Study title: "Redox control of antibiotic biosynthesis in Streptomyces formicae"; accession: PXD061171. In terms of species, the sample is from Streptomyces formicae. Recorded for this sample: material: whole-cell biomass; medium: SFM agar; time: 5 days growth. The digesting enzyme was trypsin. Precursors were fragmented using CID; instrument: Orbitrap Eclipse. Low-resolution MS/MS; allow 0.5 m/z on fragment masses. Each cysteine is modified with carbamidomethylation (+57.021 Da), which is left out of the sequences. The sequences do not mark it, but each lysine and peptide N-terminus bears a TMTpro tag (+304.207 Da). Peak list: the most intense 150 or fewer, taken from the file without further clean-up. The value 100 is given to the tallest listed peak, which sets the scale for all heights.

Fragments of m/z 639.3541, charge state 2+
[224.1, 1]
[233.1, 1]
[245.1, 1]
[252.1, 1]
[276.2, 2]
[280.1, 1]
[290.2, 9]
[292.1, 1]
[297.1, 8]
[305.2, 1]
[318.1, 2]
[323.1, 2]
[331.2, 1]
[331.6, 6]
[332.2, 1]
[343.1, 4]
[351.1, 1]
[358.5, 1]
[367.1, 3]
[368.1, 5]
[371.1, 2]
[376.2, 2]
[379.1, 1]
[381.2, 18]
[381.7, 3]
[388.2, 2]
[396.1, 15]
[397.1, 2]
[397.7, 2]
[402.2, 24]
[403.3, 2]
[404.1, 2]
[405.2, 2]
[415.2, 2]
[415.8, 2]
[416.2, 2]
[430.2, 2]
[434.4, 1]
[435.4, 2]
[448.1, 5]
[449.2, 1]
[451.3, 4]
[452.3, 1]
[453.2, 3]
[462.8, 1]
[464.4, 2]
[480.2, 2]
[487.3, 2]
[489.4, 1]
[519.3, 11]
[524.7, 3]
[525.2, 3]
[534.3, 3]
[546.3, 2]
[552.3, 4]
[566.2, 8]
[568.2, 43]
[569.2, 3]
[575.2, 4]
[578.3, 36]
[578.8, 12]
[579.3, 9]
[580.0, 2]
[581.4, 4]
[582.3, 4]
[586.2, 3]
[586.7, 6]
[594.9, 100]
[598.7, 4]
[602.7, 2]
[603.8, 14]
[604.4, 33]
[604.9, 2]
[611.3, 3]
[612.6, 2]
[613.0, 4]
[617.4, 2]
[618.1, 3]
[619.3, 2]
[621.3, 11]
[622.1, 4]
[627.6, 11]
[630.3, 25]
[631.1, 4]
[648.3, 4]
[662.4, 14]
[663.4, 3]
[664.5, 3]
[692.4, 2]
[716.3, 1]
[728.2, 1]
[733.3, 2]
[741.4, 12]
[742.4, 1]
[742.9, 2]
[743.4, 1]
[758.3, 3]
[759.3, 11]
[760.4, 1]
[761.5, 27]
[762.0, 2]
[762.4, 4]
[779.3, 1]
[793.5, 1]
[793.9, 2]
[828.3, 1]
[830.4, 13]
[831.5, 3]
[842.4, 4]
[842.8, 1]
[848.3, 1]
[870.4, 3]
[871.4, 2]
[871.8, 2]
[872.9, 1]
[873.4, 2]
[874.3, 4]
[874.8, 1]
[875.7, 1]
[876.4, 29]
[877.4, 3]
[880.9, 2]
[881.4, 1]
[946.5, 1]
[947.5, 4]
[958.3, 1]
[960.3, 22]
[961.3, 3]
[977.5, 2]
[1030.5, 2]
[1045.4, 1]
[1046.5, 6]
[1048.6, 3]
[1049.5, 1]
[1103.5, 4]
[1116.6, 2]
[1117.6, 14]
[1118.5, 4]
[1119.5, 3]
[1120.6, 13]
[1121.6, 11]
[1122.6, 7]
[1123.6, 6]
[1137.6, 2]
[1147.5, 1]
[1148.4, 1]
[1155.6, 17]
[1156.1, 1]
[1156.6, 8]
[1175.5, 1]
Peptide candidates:
- VDEIDAVGR, probability 0.99
Explained intensity: 19%
Bond coverage: 7 of 8
Source protein: ATP-dependent zinc metalloprotease FtsH (ftsH, A0ABY3WJ13)
Specificity: one end was not made by the enzyme
Ion assignments: y(4)+ (402.2), y(4)+ M+1 (403.3), b(2)+ (519.3), y(6)+ or b(3)-H2O+ (630.3), b(3)+ (648.3), y(7)-H2O+ (741.4), y(7)-H2O+ M+1 (742.4), y(7)+ (759.3), y(7)+ M+1 (760.4), b(4)+ (761.5), b(5)+ (876.4), b(5)+ M+1 (877.4), b(6)+ (947.5), b(7)+ (1046.5), b(8)+ (1103.5)